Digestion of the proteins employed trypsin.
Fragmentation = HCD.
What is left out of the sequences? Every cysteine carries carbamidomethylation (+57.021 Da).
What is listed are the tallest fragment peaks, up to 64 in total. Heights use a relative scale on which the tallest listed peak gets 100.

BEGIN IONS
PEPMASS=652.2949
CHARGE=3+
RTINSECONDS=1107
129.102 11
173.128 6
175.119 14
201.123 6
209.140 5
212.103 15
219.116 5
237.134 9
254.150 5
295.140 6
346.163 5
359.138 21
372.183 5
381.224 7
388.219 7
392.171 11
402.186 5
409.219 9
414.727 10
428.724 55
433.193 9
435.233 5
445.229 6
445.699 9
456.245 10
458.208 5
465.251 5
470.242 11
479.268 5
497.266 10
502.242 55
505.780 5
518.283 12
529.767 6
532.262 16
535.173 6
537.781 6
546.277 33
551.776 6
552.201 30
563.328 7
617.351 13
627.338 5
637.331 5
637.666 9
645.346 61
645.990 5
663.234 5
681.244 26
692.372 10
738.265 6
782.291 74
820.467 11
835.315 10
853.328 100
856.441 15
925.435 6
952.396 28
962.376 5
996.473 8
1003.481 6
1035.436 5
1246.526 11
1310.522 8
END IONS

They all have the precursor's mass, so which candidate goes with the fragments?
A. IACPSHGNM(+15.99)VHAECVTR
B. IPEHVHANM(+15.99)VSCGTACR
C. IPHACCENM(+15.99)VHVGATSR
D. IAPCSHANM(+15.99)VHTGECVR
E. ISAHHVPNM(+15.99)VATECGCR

Select E (ISAHHVPNM(+15.99)VATECGCR). Count of matched b and y ions: 1 for A, 1 for B, 1 for C, 1 for D and 17 for E.

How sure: firm, 99%
Ion assignments:
173.128 a2
175.119 y1
201.123 b2
209.140 internal HV-CO
212.103 internal PN
237.134 internal HV
254.150 b3-H2O
346.163 internal AHH
359.138 internal PNM(+15.99)
381.224 a4
392.171 y3
409.219 b4
428.724 b8(2+)
433.193 internal SAHH
445.229 internal AHHV
458.208 internal VPNM(+15.99)
502.242 b9(2+)
518.283 a5
535.173 y4-NH3
546.277 b5
551.776 b10(2+)
552.201 y4
617.351 a6
627.338 b6-H2O
645.346 b6
663.234 y5-H2O
681.244 y5
782.291 y6
835.315 y7-H2O
853.328 y7
856.441 b8
952.396 y8
1003.481 b9
1035.436 y9-CH4SO
1246.526 y11-CH4SO
1310.522 y11